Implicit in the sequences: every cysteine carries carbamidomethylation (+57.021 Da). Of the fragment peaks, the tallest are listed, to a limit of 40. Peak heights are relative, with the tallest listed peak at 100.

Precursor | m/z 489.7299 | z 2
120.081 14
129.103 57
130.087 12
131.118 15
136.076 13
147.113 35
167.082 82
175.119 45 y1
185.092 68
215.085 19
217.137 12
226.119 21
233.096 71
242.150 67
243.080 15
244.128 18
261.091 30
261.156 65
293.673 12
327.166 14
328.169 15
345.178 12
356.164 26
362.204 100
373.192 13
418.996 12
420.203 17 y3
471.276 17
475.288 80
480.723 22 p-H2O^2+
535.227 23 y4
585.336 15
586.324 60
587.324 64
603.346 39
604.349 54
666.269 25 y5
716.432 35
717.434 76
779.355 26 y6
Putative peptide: QALMDMNR (highly likely, 90%)
Elemental formula: C38H67N13O13S2 | Calculated monoisotopic mass: 977.4423 Da | Precursor mass error: +3.0 ppm | Matched intensity: 11% | Backbone bonds with an ion: 5 of 7 | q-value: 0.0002 | Neutral mass: 977.445 Da | Residues whose order the peaks leave open: Q1-A2, M6-N7
Probably co-isolated: EMLQITNK [z=2] - y1 147.113; b2 261.091; y2 261.156; y3 362.204; y4 475.288; y5 603.346; y6 716.432

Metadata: Sample from Moorella thermoacetica ATCC 39073. Sample conditions: strain: ATCC 39073. The digest was prepared with trypsin. MS2 spectra: HCD, acquired on Orbitrap Fusion Lumos.